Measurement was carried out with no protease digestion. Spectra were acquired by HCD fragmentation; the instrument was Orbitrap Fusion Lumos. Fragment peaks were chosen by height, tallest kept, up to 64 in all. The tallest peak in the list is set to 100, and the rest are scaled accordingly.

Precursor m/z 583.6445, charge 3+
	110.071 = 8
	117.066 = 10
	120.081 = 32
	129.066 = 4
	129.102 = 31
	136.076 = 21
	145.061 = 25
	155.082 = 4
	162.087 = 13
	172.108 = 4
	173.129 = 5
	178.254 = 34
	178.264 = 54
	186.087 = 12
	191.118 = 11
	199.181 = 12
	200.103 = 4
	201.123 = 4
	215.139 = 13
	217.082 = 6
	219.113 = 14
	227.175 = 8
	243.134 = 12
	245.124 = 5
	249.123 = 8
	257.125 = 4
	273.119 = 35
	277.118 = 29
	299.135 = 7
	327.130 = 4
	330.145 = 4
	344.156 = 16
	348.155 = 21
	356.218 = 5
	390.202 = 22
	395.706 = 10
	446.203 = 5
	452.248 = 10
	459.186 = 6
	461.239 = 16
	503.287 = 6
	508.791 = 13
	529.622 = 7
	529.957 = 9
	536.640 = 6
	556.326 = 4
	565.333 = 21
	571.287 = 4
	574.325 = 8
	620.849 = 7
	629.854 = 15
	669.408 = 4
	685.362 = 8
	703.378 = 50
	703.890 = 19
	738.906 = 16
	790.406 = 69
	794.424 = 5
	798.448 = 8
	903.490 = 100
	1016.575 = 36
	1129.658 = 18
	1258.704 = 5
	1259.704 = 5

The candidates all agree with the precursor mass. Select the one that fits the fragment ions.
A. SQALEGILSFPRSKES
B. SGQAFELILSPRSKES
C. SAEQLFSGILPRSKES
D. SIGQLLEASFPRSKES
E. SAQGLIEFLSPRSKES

Option B: SGQAFELILSPRSKES.

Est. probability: 0.99
Fragment ions: [(117.066, "a2"), (120.081, "F immonium"), (145.061, "b2"), (172.108, "int QA-CO"), (173.129, "int LS-CO"), (186.087, "int GQ"), (191.118, "int AF-CO"), (199.181, "int LI-CO"), (200.103, "int QA"), (201.123, "int LS"), (215.139, "int EL-CO"), (217.082, "y2-H2O"), (219.113, "int AF"), (227.175, "int LI"), (243.134, "int EL"), (245.124, "a3"), (249.123, "int FE-CO"), (257.125, "int GQA"), (273.119, "b3"), (277.118, "int FE"), (327.130, "b4-NH3"), (330.145, "int AFE-H2O"), (344.156, "b4"), (348.155, "int AFE"), (356.218, "int ELI"), (390.202, "int FEL"), (395.706, "y7^2"), (452.248, "y8^2"), (461.239, "int AFEL"), (503.287, "int FELI"), (508.791, "y9^2"), (556.326, "y10-H2O^2"), (565.333, "y10^2"), (620.849, "y11-H2O^2"), (629.854, "y11^2"), (685.362, "y6-H2O"), (703.378, "y6"), (738.906, "y13^2"), (790.406, "y7"), (794.424, "y14-NH3^2"), (903.490, "y8"), (1016.575, "y9"), (1129.658, "y10"), (1258.704, "y11"), (1259.704, "y11 iso1")]